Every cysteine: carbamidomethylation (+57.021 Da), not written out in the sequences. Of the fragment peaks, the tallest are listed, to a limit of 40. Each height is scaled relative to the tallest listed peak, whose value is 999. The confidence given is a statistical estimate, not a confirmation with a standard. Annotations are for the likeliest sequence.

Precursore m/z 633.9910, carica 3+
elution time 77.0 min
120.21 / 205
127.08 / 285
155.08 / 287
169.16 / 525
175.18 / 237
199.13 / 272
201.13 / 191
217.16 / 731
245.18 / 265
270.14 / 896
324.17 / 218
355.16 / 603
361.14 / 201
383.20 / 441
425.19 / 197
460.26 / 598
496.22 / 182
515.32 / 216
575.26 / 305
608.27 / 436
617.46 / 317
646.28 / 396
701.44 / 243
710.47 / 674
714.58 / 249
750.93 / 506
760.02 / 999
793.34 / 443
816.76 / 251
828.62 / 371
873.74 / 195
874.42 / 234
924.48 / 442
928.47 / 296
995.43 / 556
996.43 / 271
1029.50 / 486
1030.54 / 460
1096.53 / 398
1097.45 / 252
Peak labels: 217.16: a2, 1029.50: y9, 828.62: y15^2+, 928.47: y8, 245.18: b2, 714.58: y13^2+, 175.18: y1, 515.32: y9^2+
Peptide candidates: {"IMEVVDAITTTAQSHQR": "high"}
Modified residues: none | Monoisotopic mass: 1898.9520 Da | Explained intensity: 19% | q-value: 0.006 | Measured neutral mass: 1898.951 Da | Stretches of unproven order: I1-M2, E3-V4, V5-I8, T10-Q16

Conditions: Species: Danio rerio. Sample conditions: material: extracellular vesicles. Protease for the digest: trypsin. Mass spectrometer: LTQ Orbitrap. Fragmentation method: HCD. Fragment tolerance: 0.5 m/z.